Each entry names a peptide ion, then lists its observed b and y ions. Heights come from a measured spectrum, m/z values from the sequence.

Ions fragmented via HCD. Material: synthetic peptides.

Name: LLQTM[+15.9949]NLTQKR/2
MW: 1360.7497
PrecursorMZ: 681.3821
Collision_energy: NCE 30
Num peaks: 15
175.119 41 y1
227.175 45 b2
303.214 7 y2
355.234 27 b3
431.272 11 y3
456.282 6 b4
504.269 26 y8++
532.320 49 y4
568.298 100 y9++
624.840 58 y10++
645.404 10 y5
759.447 42 y6
906.483 37 y7
1007.530 88 y8
1135.589 51 y9

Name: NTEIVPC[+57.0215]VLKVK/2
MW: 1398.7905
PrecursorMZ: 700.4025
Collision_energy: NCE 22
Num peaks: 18
147.113 5 y1
216.098 30 b2
246.181 3 y2
345.140 20 b3
374.276 5 y3
458.225 46 b4
487.360 1 y4
528.336 1 y9++
557.293 35 b5
592.857 21 y10++
643.381 9 y11++
843.512 100 y7
913.445 1 b8
942.581 38 y8
1026.529 3 b9
1055.665 23 y9
1184.707 13 y10
1253.692 4 b11

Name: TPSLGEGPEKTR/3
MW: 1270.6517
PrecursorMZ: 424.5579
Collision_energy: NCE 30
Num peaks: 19
175.119 4 y1
199.108 18 b2
276.167 10 y2
286.140 4 b3
315.682 14 y5++
344.193 38 y6++
404.262 11 y3
408.714 3 y7++
437.225 55 y8++
456.245 3 b5
493.767 45 y9++
533.304 9 y4
537.283 100 y10++
585.809 30 y11++
630.357 12 y5
687.378 33 y6
816.421 7 y7
873.442 37 y8
1073.559 3 y10

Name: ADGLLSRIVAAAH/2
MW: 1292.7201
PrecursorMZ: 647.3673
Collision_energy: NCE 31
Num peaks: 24
156.077 100 y1
187.071 2 b2
227.114 19 y2
244.093 6 b3
298.151 7 y3
357.177 2 b4
369.188 8 y4
463.277 2 b9++
468.257 2 y5
470.261 1 b5
498.795 3 b10++
525.825 2 y10++
534.314 2 b11++
554.335 24 y11++
557.293 1 b6
611.849 2 y12++
713.394 1 b7
824.474 6 y8
826.478 2 b8
925.547 6 b9
937.558 4 y9
996.584 6 b10
1067.621 14 b11
1138.658 37 b12

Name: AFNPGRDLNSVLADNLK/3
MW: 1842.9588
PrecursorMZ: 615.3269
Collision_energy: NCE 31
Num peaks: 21
147.113 5 y1
219.113 24 b2
260.197 4 y2
333.156 8 b3
337.198 3 y6++
374.240 8 y3
489.267 7 y4
536.762 4 b10++
560.304 22 y5
673.388 49 y6
707.886 6 y13++
756.412 100 y14++
758.358 2 b7
772.456 7 y7
813.434 50 y15++
859.488 7 y8
871.442 4 b8
973.531 3 y9
985.485 3 b9
1072.517 6 b10
1171.585 2 b11

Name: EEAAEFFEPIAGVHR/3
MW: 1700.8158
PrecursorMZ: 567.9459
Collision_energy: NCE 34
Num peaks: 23
175.119 25 y1
234.638 3 y4++
259.092 19 b2
270.156 7 y5++
312.178 13 y2
326.698 2 y6++
330.130 11 b3
375.224 58 y7++
401.167 6 b4
411.246 5 y3
439.746 2 y8++
468.268 37 y4
530.209 6 b5
539.305 77 y5
586.814 2 y10++
652.389 18 y6
677.278 6 b6
749.442 100 y7
824.346 2 b7
878.484 17 y8
953.389 2 b8
1025.553 11 y9
1172.621 3 y10

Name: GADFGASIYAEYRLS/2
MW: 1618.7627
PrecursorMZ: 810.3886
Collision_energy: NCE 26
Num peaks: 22
129.066 3 b2
219.134 6 y2
244.093 27 b3
375.235 15 y3
391.161 13 b4
448.183 13 b5
519.220 24 b6
538.298 21 y4
606.252 12 b7
667.341 23 y5
701.325 22 b13++
719.336 10 b8
738.378 43 y6
757.867 7 b14++
882.399 7 b9
901.441 100 y7
1014.525 38 y8
1101.557 68 y9
1172.595 20 y10
1229.616 45 y11
1376.684 7 y12
1401.643 4 b13

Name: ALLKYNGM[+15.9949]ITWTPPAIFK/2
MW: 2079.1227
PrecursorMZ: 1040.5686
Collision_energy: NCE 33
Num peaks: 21
147.113 14 y1
185.128 20 b2
294.181 22 y2
298.213 8 b3
407.265 5 y3
426.307 5 b4
478.302 5 y4
575.355 15 y5
589.371 12 b5
672.408 100 y6
703.414 2 b6
773.456 14 y7
891.966 2 y15++
907.471 3 b8
959.535 5 y8
1060.583 7 y9
1121.602 3 b10
1173.667 5 y10
1408.729 7 b12
1491.766 5 y13
1654.830 5 y14